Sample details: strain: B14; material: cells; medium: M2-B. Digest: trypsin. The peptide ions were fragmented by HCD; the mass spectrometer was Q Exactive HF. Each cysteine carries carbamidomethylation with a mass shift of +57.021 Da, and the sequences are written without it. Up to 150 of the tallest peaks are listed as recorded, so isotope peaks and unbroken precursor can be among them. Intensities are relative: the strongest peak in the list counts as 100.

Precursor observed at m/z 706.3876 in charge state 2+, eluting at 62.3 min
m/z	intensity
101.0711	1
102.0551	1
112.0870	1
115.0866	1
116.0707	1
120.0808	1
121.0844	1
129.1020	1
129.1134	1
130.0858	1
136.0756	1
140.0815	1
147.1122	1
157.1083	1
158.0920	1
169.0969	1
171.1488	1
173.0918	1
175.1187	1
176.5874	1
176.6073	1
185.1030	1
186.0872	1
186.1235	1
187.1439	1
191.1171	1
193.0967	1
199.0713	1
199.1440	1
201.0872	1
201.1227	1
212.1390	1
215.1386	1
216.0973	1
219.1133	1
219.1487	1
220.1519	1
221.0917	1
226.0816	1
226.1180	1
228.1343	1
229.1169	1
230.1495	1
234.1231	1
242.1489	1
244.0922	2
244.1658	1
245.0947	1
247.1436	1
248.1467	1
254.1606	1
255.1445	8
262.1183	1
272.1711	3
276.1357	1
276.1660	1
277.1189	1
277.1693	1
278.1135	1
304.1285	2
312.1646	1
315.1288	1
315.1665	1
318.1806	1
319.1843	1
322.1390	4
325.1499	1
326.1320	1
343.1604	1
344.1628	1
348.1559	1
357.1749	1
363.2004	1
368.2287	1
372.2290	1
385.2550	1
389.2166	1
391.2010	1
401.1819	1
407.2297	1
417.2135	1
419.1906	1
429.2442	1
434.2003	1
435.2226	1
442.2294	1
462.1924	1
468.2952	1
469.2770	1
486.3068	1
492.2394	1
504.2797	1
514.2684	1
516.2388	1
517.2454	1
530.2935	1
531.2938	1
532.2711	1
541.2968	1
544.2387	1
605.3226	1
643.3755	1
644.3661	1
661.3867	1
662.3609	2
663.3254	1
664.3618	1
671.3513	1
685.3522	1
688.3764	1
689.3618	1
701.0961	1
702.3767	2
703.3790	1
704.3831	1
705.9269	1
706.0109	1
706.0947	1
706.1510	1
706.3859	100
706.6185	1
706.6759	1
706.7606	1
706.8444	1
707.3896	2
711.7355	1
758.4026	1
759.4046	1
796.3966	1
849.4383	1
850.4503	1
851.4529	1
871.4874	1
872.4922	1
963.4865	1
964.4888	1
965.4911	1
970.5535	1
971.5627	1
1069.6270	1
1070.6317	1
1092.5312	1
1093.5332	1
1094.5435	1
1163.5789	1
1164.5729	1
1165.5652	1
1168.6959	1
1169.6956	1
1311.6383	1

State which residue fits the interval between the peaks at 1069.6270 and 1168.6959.
Delta = 99.0689; match: valine (V) (residue mass 99.0684).

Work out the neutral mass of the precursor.
It comes to 1410.761 Da, via (m/z − 1.00728) × 2.

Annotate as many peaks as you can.
y1 +K 147.1122; y4 +GPQ 429.2442; y5 +T 530.2935; y6 +I 643.3755; y7 +D 758.4026; y8 +L 871.4874; y9 +V 970.5535; y10 +V 1069.6270; y11 +V 1168.6959; b2 +NE 244.0922; b3 +V 343.1604; b4 +V 442.2294; b5 +V 541.2968; y1-H2O 129.1020; y1-NH3 130.0858; b2-H2O 226.0816; b3-H2O 325.1499; b3-NH3 326.1320; a2 216.0973; a3 315.1665; immonium Q 101.0711; immonium E 102.0551; b2 13C 245.0947; b3 13C 344.1628; y5 13C 531.2938; y7 13C 759.4046; y8 13C 872.4922; y9 13C 971.5627; y10 13C 1070.6317; y11 13C 1169.6956

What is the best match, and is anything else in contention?
1) NEVVVLDITGPQK (high)

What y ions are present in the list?
y1, y4, y5, y6, y7, y8, y9, y10 and y11.

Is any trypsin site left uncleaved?
No, none.